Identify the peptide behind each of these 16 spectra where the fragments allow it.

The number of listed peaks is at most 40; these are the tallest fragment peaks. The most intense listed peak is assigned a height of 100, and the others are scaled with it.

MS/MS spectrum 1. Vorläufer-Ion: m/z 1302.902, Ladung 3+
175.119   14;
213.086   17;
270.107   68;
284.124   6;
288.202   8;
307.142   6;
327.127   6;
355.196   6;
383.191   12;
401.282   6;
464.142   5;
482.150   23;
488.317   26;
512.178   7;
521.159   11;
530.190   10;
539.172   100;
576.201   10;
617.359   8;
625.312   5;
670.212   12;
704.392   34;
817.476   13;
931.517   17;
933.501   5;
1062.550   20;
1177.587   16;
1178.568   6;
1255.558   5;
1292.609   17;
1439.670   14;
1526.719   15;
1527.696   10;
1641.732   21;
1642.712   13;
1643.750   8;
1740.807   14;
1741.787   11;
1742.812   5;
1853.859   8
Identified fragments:
- 175.119: y1+
- 288.202: y2+
- 401.282: y3+
- 488.317: y4+
- 617.359: y5+
- 704.392: y6+
- 817.476: y7+
- 931.517: y8+
- 1062.550: y9+
- 1177.587: y10+
- 1292.609: y11+
- 1439.670: y12+
- 1526.719: y13+
- 1641.732: y14+
- 1740.807: y15+
- 482.150: b5+
- 539.172: b6+
- 670.212: b7+
- 464.142: b5-H2O+
- 521.159: b6-H2O+
- 213.086: internal PD
- 270.107: internal GPD
- 284.124: internal PEG
- 327.127: internal GPDG
- 383.191: internal PEGV
- 530.190: internal PDGME
What it could be:
- DN(-nh3)GPDGMEPEGVIESNWNEIVDSFDDMNLSESLLR	70%

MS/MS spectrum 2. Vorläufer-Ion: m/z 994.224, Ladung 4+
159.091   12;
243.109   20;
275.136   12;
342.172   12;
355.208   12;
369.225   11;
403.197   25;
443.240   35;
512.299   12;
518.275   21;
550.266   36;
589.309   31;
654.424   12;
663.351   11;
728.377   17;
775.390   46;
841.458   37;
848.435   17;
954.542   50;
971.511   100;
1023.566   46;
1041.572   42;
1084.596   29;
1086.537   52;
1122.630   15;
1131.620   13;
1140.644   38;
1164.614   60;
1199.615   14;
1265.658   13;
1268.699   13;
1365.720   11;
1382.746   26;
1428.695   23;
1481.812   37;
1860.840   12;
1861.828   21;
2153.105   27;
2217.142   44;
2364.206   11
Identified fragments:
- 355.208: y3+
- 518.275: y4+
- 589.309: y5+
- 775.390: y6+
- 971.511: y8+
- 1084.596: y9+
- 1199.615: y10+
- 1428.695: y13+
- 1861.828: y17+
- 443.240: b4+
- 728.377: b7+
- 841.458: b8+
- 954.542: b9+
- 1041.572: b10+
- 1140.644: b11+
- 1268.699: b12+
- 1382.746: b13+
- 1481.812: b14+
- 1023.566: b10-H2O+
- 1122.630: b11-H2O+
- 1365.720: b13-NH3+
- 243.109: internal QN
- 159.091: imm(W)
What it could be:
- KGAWPSTLLSVQNVIDC(cam)GNAGSC(cam)EGGN(deam)DLPVWAYAHK as its M+1 isotope	80%
- KGAWPSTLLSVQNVIDC(cam)GNAGSC(cam)EGGNDLPVWAYAHK as its M+2 isotope	5%

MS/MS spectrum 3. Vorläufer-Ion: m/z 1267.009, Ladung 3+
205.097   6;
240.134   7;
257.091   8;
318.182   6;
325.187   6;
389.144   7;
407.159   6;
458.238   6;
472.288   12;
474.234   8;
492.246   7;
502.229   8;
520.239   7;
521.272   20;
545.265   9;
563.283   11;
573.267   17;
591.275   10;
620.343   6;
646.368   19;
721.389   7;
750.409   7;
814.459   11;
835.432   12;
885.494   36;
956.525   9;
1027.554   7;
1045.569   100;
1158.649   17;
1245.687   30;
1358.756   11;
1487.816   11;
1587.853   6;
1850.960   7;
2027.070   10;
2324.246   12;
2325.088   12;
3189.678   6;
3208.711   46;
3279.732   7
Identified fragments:
- 521.272: y5+
- 620.343: y6+
- 721.389: y7+
- 835.432: y8+
- 1045.569: y10+
- 1158.649: y11+
- 1245.687: y12+
- 1358.756: y13+
- 1487.816: y14+
- 2027.070: y19+
- 2324.246: y22+
- 3208.711: y31+
- 3279.732: y32+
- 407.159: b4+
- 520.239: b5+
- 591.275: b6+
- 1027.554: y10-H2O+
- 956.525: y18-H2O++
- 389.144: b4-H2O+
- 502.229: b5-H2O+
- 573.267: b6-H2O+
- 492.246: a5+
- 563.283: a6+
- 205.097: internal FG
- 240.134: internal APA
- 318.182: internal FGL
- 325.187: internal PLN
- 646.368: internal PLQVHA
What it could be:
- N(deam)SFGLAPAAPLQVHAPLSPNQTVELSLPLNTVGSVMK	85%
Stretches of unproven order: N1-G4, P7-A15, P16-S18, P19-V23, P28-L29, G33-K37

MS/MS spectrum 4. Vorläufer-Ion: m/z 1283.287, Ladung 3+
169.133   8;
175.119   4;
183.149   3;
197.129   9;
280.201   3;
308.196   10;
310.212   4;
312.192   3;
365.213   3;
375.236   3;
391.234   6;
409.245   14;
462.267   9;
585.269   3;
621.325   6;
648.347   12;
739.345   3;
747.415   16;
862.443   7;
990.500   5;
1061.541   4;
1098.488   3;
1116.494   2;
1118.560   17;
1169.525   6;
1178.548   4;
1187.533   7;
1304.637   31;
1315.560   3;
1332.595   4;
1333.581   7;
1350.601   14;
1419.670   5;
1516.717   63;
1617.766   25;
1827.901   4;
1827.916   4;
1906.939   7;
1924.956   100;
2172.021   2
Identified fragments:
- 175.119: y1+
- 375.236: y3+
- 462.267: y4+
- 648.347: y5+
- 747.415: y6+
- 862.443: y7+
- 990.500: y8+
- 1061.541: y9+
- 1118.560: y10+
- 1304.637: y11+
- 1419.670: y12+
- 1516.717: y13+
- 1617.766: y14+
- 1827.901: y16+
- 1924.956: y17+
- 2172.021: y19+
- 1906.939: y17-H2O+
- 739.345: b8-NH3+
- 1098.488: b12-NH3+
- 1169.525: b13-NH3+
- 1332.595: b14-NH3+
- 169.133: internal PV-CO
- 197.129: internal PV
- 308.196: internal PPI
- 312.192: internal PIT
- 409.245: internal PPIT
- 621.325: internal PPITPD
What it could be:
- SNGLGPVMSGNTAYP(ox)VISC(cam)PPITPDWGAQDVWSSLR as its M+2 isotope	55%
- SNGLGPVM(ox)SGNTAYPVISC(cam)PPITPDWGAQDVWSSLR as its M+2 isotope	30%

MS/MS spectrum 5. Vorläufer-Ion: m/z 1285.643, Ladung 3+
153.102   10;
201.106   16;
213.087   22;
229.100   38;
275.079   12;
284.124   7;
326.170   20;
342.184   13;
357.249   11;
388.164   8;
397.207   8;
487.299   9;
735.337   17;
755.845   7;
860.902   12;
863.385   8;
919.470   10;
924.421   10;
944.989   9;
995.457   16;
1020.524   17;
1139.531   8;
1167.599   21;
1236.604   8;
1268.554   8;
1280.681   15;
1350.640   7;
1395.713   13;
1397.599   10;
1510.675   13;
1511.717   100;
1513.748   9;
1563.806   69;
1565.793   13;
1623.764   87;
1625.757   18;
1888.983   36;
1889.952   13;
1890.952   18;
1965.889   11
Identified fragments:
- 357.249: y3+
- 1020.524: y9+
- 1167.599: y10+
- 1280.681: y11+
- 1395.713: y12+
- 1563.806: y14+
- 1888.983: y17+
- 944.989: y17++
- 275.079: b2+
- 388.164: b3+
- 1268.554: b11+
- 1397.599: b12+
- 1510.675: b13+
- 755.845: b13++
- 1623.764: b14+
- 860.902: b15++
- 201.106: internal PM-CO
- 213.087: internal PD
- 229.100: internal PM
- 284.124: internal PAD
- 326.170: internal IPD
- 342.184: internal LPM
- 397.207: internal DLPA
What it could be:
- NC(cam)IQLAAC(cam)EAHELLPMIPDLPADLFTSC(cam)LTTPIK as its M+2 isotope	90%
Stretches of unproven order: N1-C2, Q4-H11, M16-I17, P18-L20, P21-A22, T26-T31, P32-K34

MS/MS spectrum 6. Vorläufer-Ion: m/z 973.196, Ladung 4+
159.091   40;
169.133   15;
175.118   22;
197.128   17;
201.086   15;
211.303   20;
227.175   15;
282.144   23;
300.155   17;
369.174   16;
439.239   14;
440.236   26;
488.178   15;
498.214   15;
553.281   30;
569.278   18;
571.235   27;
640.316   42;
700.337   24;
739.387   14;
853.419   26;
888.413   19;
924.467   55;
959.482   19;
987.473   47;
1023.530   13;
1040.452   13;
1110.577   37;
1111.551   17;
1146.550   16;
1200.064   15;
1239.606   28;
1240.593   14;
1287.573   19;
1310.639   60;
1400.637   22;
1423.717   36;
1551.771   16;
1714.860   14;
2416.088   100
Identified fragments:
- 175.118: y1+
- 440.236: y3+
- 569.278: y4+
- 640.316: y5+
- 739.387: y6+
- 853.419: y7+
- 924.467: y8+
- 1023.530: y9+
- 1110.577: y10+
- 1239.606: y11+
- 1310.639: y12+
- 1423.717: y13+
- 1551.771: y14+
- 1714.860: y15+
- 2416.088: y21+
- 488.178: b4+
- 1040.452: b9+
- 1200.064: y21-NH3++
- 169.133: internal VP-CO
- 197.128: internal VP
- 201.086: internal AE
- 282.144: internal VAE-H2O
- 300.155: internal VAE
- 439.239: internal PPML
- 553.281: internal PPMLN
- 571.235: internal PTEQD
- 159.091: imm(W)
What it could be:
- N(deam)GWEPPMLNFMGVPTEQDMYQLAESVANVAEHQR	85%
Stretches of unproven order: N1-E4, P5-N9, F10-V13, P14-M19, H32-Q33

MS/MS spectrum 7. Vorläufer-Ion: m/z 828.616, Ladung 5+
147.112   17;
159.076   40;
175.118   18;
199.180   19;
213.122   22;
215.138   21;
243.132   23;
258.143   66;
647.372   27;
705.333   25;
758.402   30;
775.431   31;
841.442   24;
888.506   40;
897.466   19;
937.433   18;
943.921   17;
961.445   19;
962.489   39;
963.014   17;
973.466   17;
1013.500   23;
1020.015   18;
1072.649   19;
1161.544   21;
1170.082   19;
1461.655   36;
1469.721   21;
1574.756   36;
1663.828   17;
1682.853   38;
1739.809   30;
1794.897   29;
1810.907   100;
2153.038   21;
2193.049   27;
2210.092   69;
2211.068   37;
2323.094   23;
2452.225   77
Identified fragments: -
What it could be: unassigned

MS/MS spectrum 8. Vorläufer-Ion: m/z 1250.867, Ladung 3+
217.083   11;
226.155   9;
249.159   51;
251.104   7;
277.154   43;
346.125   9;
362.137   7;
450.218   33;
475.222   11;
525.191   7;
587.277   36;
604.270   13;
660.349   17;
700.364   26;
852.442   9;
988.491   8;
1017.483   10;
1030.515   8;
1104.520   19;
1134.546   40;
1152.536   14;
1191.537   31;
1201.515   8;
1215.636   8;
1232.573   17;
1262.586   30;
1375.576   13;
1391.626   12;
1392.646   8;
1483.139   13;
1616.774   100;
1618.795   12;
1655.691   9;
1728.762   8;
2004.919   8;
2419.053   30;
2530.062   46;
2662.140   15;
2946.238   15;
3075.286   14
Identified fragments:
- 450.218: y4+
- 587.277: y5+
- 700.364: y6+
- 1017.483: y9+
- 1104.520: y10+
- 1191.537: y11+
- 1262.586: y12+
- 1391.626: y13+
- 1616.774: y15+
- 2419.053: y22+
- 2662.140: y24+
- 277.154: b2+
- 1728.762: y16-NH3+
- 1201.515: y22-NH3++
- 2530.062: y23-NH3+
- 2946.238: y27-H2O+
- 3075.286: y28-H2O+
- 249.159: a2+
- 217.083: internal SE
- 226.155: internal PK
- 251.104: internal YS
- 346.125: internal SEE
What it could be:
- IYYSEETNSDQGNEDEEEPKEASSSTELHSSEK as its M+2 isotope	40%
- IYYSEETNSDQGN(deam)EDEEEPKEASSSTELHSSEK as its M+1 isotope	30%
- IYYSEETNSDQ(deam)GNEDEEEPKEASSSTELHSSEK as its M+1 isotope	15%
- IYYSEETN(deam)SDQGNEDEEEPKEASSSTELHSSEK as its M+1 isotope	5%

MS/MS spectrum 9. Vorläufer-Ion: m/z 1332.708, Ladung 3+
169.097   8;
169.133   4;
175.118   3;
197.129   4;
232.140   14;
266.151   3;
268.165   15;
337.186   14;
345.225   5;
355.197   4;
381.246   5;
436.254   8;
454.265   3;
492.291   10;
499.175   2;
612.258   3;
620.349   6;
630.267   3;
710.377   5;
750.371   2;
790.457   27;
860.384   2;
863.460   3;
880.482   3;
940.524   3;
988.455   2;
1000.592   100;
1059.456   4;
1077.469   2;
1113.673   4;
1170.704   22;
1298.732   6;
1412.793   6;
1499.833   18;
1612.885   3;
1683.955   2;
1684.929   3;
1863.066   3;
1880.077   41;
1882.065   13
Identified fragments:
- 175.118: y1+
- 232.140: y2+
- 345.225: y3+
- 492.291: y4+
- 620.349: y5+
- 790.457: y7+
- 1000.592: y9+
- 1113.673: y10+
- 1170.704: y11+
- 1298.732: y12+
- 1412.793: y13+
- 1499.833: y14+
- 1612.885: y15+
- 1683.955: y16+
- 1880.077: y18+
- 940.524: y18++
- 630.267: b6+
- 1077.469: b10+
- 1863.066: y18-NH3+
- 499.175: b5-H2O+
- 612.258: b6-H2O+
- 860.384: b8-H2O+
- 988.455: b9-H2O+
- 1059.456: b10-H2O+
- 169.097: internal PA
- 169.133: internal VP-CO
- 197.129: internal VP
- 268.165: internal GLP
- 355.197: internal PAVS
- 381.246: internal LPAV
- 454.265: internal PAVSV
What it could be:
- SAQDDIFTQAVNMAGLPAVSVPVALSNQGLPIGLQFIGR as its M+1 isotope	90%
Stretches of unproven order: S1-I6, F7-A10, V11-V21, P22-V23, P31-I32, G33-L34

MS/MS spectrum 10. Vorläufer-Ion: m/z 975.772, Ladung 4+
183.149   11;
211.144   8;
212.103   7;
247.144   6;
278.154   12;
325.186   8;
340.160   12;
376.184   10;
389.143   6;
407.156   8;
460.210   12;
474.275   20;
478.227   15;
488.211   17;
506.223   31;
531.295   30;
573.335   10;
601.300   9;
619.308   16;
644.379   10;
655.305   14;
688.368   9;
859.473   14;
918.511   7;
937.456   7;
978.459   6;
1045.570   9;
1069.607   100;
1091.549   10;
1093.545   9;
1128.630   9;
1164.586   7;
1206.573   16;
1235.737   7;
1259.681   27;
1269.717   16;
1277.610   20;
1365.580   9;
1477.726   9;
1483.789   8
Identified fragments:
- 278.154: y2+
- 474.275: y4+
- 531.295: y5+
- 644.379: y6+
- 859.473: y8+
- 1069.607: y10+
- 1269.717: y12+
- 407.156: b4+
- 506.223: b5+
- 619.308: b6+
- 389.143: b4-H2O+
- 488.211: b5-H2O+
- 601.300: b6-H2O+
- 478.227: a5+
- 183.149: internal IP-CO
- 211.144: internal IP
- 212.103: internal PN
- 325.186: internal PLN
- 340.160: internal PNQ
- 655.305: internal PNQSID
What it could be:
- N(deam)SFGVIPSTPLAIHTPLMPNQSIDVSLPLNTLGPVMK	85%
Stretches of unproven order: N1-G4, P7-V25, S26-L27, P28-L29, N30-T31, P34-V35, M36-K37

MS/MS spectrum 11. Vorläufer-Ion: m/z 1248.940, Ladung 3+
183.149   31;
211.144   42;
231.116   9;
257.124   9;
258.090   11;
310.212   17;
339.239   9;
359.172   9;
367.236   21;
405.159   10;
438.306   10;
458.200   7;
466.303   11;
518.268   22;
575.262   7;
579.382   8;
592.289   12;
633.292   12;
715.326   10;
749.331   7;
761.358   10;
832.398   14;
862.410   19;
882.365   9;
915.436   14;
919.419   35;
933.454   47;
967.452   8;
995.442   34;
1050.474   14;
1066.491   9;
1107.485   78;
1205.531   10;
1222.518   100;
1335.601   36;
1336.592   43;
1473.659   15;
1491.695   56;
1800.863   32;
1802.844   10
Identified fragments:
- 518.268: y4+
- 633.292: y5+
- 761.358: y6+
- 832.398: y7+
- 919.419: y8+
- 1050.474: y9+
- 1107.485: y10+
- 231.116: b2+
- 862.410: b8+
- 933.454: b9+
- 1473.659: y14-NH3+
- 915.436: b9-H2O+
- 1335.601: b12-H2O+
- 1336.592: b12-NH3+
- 183.149: internal LP-CO
- 211.144: internal LP
- 257.124: internal QGA
- 310.212: internal PLV
- 367.236: internal PLVG
- 466.303: internal PLVGV
- 579.382: internal PLVGVL
What it could be:
- MVIDQGAFAP(ox)C(cam)FLGC(cam)FLPLVGVLNGMSAQDNWAK as its M+2 isotope	45%
- MVIDQGAFAPC(cam)FLGC(cam)FLP(ox)LVGVLNGMSAQDNWAK as its M+2 isotope	40%

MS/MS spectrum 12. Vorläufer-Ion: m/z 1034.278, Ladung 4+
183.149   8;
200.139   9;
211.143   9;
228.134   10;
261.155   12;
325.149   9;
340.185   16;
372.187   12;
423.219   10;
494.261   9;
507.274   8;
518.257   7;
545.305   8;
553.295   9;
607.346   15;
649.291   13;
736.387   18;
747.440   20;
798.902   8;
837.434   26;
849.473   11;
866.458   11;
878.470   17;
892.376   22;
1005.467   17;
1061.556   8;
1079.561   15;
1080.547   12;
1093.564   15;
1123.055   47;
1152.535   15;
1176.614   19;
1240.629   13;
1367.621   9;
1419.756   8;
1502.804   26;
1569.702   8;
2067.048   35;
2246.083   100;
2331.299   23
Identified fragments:
- 261.155: y2+
- 518.257: y4+
- 649.291: y5+
- 325.149: y5++
- 892.376: y7+
- 1005.467: y8+
- 1152.535: y9+
- 1367.621: y11+
- 1569.702: y13+
- 1123.055: y20++
- 340.185: b3+
- 736.387: b7+
- 849.473: b8+
- 1079.561: b10+
- 372.187: y3-H2O+
- 1061.556: b10-H2O+
- 2067.048: b19-NH3+
- 183.149: internal PL-CO
- 200.139: internal NL-CO
- 211.143: internal PL
- 228.134: internal NL
- 494.261: internal PPDLA
- 607.346: internal PPDLAL
What it could be:
- IEPPDLALTEP(ox)LEVNLEPPGPLTLAMSQFLNEMQENK	40%
- IEPPDLALTEPLEVNLEPP(ox)GPLTLAMSQFLNEMQENK	30%
- IEPPDLALTEPLEVNLEPPGPLTLAM(ox)SQFLNEMQENK	15%

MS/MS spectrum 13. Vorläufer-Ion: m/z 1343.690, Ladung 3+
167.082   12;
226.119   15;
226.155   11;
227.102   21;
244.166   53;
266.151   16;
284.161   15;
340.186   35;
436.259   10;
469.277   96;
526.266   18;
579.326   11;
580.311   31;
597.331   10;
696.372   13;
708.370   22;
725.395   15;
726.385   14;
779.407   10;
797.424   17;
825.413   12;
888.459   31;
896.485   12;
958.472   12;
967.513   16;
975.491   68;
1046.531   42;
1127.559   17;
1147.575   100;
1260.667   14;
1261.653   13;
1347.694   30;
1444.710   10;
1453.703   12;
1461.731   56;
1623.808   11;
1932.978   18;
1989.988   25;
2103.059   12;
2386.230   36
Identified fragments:
- 244.166: y2+
- 469.277: y4+
- 597.331: y5+
- 725.395: y6+
- 888.459: y7+
- 975.491: y8+
- 1046.531: y9+
- 1147.575: y10+
- 1260.667: y11+
- 1347.694: y12+
- 1461.731: y13+
- 1932.978: y18+
- 1989.988: y19+
- 2103.059: y20+
- 2386.230: y23+
- 696.372: b6+
- 896.485: b8+
- 1127.559: b10+
- 226.155: y2-H2O+
- 580.311: y5-NH3+
- 708.370: y6-NH3+
- 958.472: y8-NH3+
- 1444.710: y13-NH3+
- 1623.808: b15-H2O+
- 226.119: internal QP
- 227.102: internal PE
- 266.151: internal SVP-H2O
- 284.161: internal SVP
- 340.186: internal PEI
- 526.266: internal PEIW
- 726.385: internal PEIWSL
What it could be:
- AVPEIWSLAC(cam)LQSSVPSVLGPSSTVNSITASYQQPQPK as its M+2 isotope	99%
Stretches of unproven order: A1-W6, S7-L8, A9-C10, L11-V15, P16-V18, P21-V25, P35-Q36, P37-K38

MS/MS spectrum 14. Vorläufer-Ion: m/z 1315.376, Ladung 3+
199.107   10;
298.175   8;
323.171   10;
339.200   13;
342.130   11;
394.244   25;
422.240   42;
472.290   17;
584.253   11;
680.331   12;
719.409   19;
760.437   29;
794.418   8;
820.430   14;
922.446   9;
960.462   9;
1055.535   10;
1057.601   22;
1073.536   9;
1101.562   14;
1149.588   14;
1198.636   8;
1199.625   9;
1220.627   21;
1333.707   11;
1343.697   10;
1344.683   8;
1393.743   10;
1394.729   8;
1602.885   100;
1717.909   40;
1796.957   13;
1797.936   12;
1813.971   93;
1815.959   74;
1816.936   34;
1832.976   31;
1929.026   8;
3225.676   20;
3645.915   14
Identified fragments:
- 472.290: y4+
- 820.430: y7+
- 1149.588: y10+
- 1220.627: y11+
- 1333.707: y12+
- 1602.885: y15+
- 1813.971: y17+
- 3645.915: y34+
- 199.107: b2+
- 298.175: b3+
- 719.409: b8+
- 1057.601: b11+
- 1199.625: b23++
- 1796.957: y17-NH3+
- 1717.909: y32-NH3++
- 1832.976: b35-NH3++
- 323.171: internal PPAG
- 339.200: internal PLQ
- 342.130: internal PED
- 422.240: internal PPAGV
- 584.253: internal PEDLE
What it could be:
- TPVPPAGVPLQPEDLEFTKLPNGLVIASLENYAPLSR as its M+1 isotope	25%
- TPVPPAGVPLQPEDLEFTKLPN(deam)GLVIASLENYAPLSR	25%

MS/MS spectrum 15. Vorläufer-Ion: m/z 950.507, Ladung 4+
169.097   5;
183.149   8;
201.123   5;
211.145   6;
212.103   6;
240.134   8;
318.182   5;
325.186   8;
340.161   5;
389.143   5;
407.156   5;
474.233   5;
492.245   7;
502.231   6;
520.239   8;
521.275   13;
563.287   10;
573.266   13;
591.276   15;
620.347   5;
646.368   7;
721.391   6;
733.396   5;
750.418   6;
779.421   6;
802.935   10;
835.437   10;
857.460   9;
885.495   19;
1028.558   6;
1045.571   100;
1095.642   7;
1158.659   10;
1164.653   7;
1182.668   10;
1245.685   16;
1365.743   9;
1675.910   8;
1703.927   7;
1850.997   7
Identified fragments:
- 521.275: y5+
- 620.347: y6+
- 721.391: y7+
- 835.437: y8+
- 1045.571: y10+
- 1158.659: y11+
- 1245.685: y12+
- 407.156: b4+
- 520.239: b5+
- 591.276: b6+
- 389.143: b4-H2O+
- 502.231: b5-H2O+
- 573.266: b6-H2O+
- 492.245: a5+
- 169.097: internal AP
- 183.149: internal PL-CO
- 201.123: internal LS
- 211.145: internal PL
- 212.103: internal PN
- 240.134: internal APA
- 318.182: internal FGL
- 325.186: internal PLN
- 340.161: internal PNQ
- 646.368: internal PLQVHA
What it could be:
- N(deam)SFGLAPAAPLQVHAPLSPNQTVELSLPLNTVGSVMK	85%
Stretches of unproven order: N1-G4, P7-L25, P28-L29, G33-K37

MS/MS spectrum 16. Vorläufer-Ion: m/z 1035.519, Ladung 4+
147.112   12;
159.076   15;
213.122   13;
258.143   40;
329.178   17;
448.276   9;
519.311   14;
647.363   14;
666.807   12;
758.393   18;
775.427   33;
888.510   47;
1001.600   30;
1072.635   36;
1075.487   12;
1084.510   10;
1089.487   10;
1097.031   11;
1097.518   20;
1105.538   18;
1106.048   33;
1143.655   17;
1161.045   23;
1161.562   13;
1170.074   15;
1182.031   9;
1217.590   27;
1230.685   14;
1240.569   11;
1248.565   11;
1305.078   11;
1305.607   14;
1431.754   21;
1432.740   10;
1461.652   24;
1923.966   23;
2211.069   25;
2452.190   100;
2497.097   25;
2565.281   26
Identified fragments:
- 147.112: y1+
- 448.276: y4+
- 519.311: y5+
- 647.363: y6+
- 775.427: y7+
- 888.510: y8+
- 1001.600: y9+
- 1072.635: y10+
- 1143.655: y11+
- 1230.685: y12+
- 1431.754: y14+
- 1105.538: y21++
- 1170.074: y22++
- 2452.190: y23+
- 2565.281: y24+
- 159.076: b2+
- 258.143: b3+
- 329.178: b4+
- 1089.487: b11+
- 1217.590: b12+
- 666.807: b13++
- 1461.652: b14+
- 1248.565: b23++
- 1305.078: b24++
- 758.393: y7-NH3+
- 1097.031: y21-NH3++
- 1161.045: y22-H2O++
- 1161.562: y22-NH3++
- 1106.048: y21++ 13C
What it could be:
- TGVAC(cam)SVSQAQKDELILEGNDIELVSNSAALIQQATTVK and a calcium ion in place of two protons (+37.947 Da), position not fixed by the fragments	90%

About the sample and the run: This sample is of Cricetulus griseus origin. The study asks why mutant Chinese hamster ovary cells (CHO-MG) take up less polyamine and resist the polyamine synthesis inhibitor MGBG. Label-free membrane proteomics compared four biological replicates each of wild-type CHO and CHO-MG cells, alongside genome sequencing and knockdown or complementation of ATP13A3. The proteins were cleaved with trypsin. What were the spectra measured on? Q Exactive HF. Charge deconvolution was applied to those fragments whose charge was readable.